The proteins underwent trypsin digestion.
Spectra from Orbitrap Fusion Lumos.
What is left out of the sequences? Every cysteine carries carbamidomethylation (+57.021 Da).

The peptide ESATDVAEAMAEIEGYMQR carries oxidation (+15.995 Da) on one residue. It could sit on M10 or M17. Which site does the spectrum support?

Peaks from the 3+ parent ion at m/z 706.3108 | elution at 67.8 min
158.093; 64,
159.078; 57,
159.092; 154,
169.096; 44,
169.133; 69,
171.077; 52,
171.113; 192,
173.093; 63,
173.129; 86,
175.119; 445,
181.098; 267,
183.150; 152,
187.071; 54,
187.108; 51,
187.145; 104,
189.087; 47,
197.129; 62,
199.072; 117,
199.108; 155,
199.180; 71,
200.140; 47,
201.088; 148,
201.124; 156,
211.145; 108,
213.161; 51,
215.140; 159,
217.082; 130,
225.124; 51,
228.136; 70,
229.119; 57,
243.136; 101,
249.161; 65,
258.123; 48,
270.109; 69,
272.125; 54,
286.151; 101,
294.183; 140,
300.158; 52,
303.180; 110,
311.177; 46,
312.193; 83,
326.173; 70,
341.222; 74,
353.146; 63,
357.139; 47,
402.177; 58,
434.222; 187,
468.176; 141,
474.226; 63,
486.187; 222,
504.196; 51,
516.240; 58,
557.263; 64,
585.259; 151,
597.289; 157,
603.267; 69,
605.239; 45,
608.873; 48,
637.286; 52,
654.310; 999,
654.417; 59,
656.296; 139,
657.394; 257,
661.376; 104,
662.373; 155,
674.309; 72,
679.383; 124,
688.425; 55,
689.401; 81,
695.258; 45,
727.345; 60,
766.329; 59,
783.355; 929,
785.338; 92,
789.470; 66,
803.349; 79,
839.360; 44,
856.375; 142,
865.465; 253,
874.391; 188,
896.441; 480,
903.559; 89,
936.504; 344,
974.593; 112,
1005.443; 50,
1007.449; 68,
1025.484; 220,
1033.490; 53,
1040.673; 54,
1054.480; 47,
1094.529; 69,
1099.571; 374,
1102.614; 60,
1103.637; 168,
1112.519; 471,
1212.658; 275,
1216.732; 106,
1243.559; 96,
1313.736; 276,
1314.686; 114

The modification lies on M10, hence ESATDVAEAM(ox)AEIEGYMQR. The signal assigned to y5 at 654.310, y6 at 783.355 and y7 at 896.441 is compatible with M10 and not with M17.

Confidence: firm, 99%
Assigned peaks:
- 175.119: y1
- 303.180: y2
- 434.222: y3
- 597.289: y4
- 654.310: y5
- 783.355: y6
- 896.441: y7
- 1025.484: y8
- 1243.559: y10
- 217.082: b2
- 504.196: b5
- 603.267: b6
- 674.309: b7
- 803.349: b8
- 874.391: b9
- 158.093: y1-NH3
- 286.151: y2-NH3
- 637.286: y5-NH3
- 766.329: y6-NH3
- 199.072: b2-H2O
- 270.109: b3-H2O
- 486.187: b5-H2O
- 585.259: b6-H2O
- 656.296: b7-H2O
- 785.338: b8-H2O
- 856.375: b9-H2O
- 189.087: a2
- 159.078: internal-SA
- 171.113: internal-VA
- 173.093: internal-AT
- 187.071: internal-EG
- 201.088: internal-AE
- 215.140: internal-EI-CO
- 225.124: internal-EI-H2O
- 243.136: internal-EI
- 272.125: internal-AEA
- 300.158: internal-VAE